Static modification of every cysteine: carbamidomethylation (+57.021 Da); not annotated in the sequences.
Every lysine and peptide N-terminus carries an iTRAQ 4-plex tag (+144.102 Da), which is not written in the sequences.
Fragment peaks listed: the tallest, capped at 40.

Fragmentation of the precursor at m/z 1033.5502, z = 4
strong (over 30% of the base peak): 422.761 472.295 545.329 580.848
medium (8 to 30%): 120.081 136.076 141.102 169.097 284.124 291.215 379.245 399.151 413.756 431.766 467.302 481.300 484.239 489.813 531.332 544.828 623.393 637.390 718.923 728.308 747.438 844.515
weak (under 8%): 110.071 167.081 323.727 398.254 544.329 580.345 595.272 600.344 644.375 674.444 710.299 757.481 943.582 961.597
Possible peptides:
#1 KGSITSVQAIYVPADDLTDPAPATTFAHLDATTVLSR, probability 0.60
#2 anything else, probability 0.40
Measured neutral mass: 4130.172 Da
Fragment ions:
747.438,y7
674.444,b4
431.766,b6++
961.597,b7
481.300,b7++
545.329,b8++
580.848,b9++
637.390,b10++
718.923,b11++
544.329,b3-NH3
757.481,b5-H2O
379.245,b5-H2O++
844.515,b6-H2O
422.761,b6-H2O++
943.582,b7-H2O
472.295,b7-H2O++
141.102,int PA-CO
169.097,int PA
284.124,int PAD
399.151,int PADD
110.071,immonium H
120.081,immonium F
136.076,immonium Y

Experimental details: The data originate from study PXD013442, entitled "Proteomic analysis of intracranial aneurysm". Sample organism: Homo sapiens. The digestion used trypsin. Precursors were fragmented using HCD; instrument: LTQ Orbitrap.